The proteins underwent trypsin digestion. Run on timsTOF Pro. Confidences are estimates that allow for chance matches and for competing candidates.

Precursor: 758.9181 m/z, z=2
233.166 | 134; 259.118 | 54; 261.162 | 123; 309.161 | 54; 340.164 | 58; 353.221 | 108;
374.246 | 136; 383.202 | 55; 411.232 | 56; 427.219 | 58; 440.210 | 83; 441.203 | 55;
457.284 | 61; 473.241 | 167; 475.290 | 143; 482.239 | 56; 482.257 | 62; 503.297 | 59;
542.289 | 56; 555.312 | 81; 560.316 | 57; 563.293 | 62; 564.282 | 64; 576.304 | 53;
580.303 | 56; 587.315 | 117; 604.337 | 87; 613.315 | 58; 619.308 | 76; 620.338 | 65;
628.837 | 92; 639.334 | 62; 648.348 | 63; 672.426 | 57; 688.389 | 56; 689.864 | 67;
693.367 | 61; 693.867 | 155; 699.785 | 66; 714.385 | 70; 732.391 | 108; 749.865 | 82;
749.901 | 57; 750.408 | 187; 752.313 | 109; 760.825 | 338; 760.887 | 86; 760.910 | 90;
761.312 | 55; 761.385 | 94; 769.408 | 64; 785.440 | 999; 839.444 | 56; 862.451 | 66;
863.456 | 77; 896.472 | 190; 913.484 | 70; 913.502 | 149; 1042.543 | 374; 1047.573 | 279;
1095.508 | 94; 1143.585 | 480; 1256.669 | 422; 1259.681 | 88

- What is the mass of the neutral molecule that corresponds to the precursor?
  M = (m/z − 1.00728) × 2 = 1515.822 Da.

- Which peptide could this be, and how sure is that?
  IFLTEQPLEGLEK [firm]

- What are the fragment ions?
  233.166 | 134 [a2]; 259.118 | 54 [n/a]; 261.162 | 123 [b2]; 309.161 | 54 [n/a]; 340.164 | 58 [n/a]; 353.221 | 108 [n/a];
374.246 | 136 [b3]; 383.202 | 55 [n/a]; 411.232 | 56 [n/a]; 427.219 | 58 [n/a]; 440.210 | 83 [n/a]; 441.203 | 55 [n/a];
457.284 | 61 [b4-H2O]; 473.241 | 167 [n/a]; 475.290 | 143 [b4]; 482.239 | 56 [n/a]; 482.257 | 62 [n/a]; 503.297 | 59 [n/a];
542.289 | 56 [n/a]; 555.312 | 81 [n/a]; 560.316 | 57 [n/a]; 563.293 | 62 [y10-H2O++]; 564.282 | 64 [n/a]; 576.304 | 53 [n/a];
580.303 | 56 [n/a]; 587.315 | 117 [n/a]; 604.337 | 87 [b5]; 613.315 | 58 [n/a]; 619.308 | 76 [n/a]; 620.338 | 65 [y11-NH3++];
628.837 | 92 [y11++]; 639.334 | 62 [int. PLEGLE]; 648.348 | 63 [n/a]; 672.426 | 57 [n/a]; 688.389 | 56 [y6]; 689.864 | 67 [n/a];
693.367 | 61 [y12-H2O++]; 693.867 | 155 [y12-NH3++]; 699.785 | 66 [n/a]; 714.385 | 70 [b6-H2O]; 732.391 | 108 [b6]; 749.865 | 82 [n/a];
749.901 | 57 [prec-H2O++]; 750.408 | 187 [prec-NH3++]; 752.313 | 109 [n/a]; 760.825 | 338 [n/a]; 760.887 | 86 [n/a]; 760.910 | 90 [n/a];
761.312 | 55 [n/a]; 761.385 | 94 [n/a]; 769.408 | 64 [n/a]; 785.440 | 999 [y7]; 839.444 | 56 [n/a]; 862.451 | 66 [n/a];
863.456 | 77 [n/a]; 896.472 | 190 [y8-NH3]; 913.484 | 70 [n/a]; 913.502 | 149 [y8]; 1042.543 | 374 [y9]; 1047.573 | 279 [n/a];
1095.508 | 94 [n/a]; 1143.585 | 480 [y10]; 1256.669 | 422 [y11]; 1259.681 | 88 [n/a]

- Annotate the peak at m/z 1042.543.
  m/z 1042.543 is identified as y9, representing the last 9 residues (EQPLEGLEK), charge 1+.